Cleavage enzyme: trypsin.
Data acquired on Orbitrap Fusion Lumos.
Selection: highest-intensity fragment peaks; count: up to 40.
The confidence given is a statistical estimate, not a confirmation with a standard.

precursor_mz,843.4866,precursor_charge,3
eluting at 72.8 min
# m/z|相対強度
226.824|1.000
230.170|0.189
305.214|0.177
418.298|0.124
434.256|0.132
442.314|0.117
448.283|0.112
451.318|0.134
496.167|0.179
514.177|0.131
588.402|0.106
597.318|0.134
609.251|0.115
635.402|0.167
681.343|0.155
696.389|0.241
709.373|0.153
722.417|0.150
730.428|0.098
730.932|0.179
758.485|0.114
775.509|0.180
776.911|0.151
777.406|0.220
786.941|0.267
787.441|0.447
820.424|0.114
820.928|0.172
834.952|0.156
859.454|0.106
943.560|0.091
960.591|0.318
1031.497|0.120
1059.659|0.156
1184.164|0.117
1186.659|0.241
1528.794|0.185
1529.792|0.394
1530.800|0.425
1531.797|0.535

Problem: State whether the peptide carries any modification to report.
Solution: Yes, a TMTpro tag on the N-terminus, a TMTpro tag on K13 and a TMTpro tag on K14.

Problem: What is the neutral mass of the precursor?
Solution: 2527.438 Da, where the mass equals 3 times (m/z − 1.00728).

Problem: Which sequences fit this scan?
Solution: (tmtpro)-EYVYGDTATLLDK(tmtpro)K(tmtpro)
Est. probability: 99%

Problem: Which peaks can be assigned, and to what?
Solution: [(451.318, "y1+"), (442.314, "y2++"), (434.256, "b1+"), (597.318, "b2+"), (696.389, "b3+"), (859.454, "b4+"), (1031.497, "b6+"), (1530.800, "b11+"), (305.214, "tag ion"), (1531.797, "b11+ isotope")]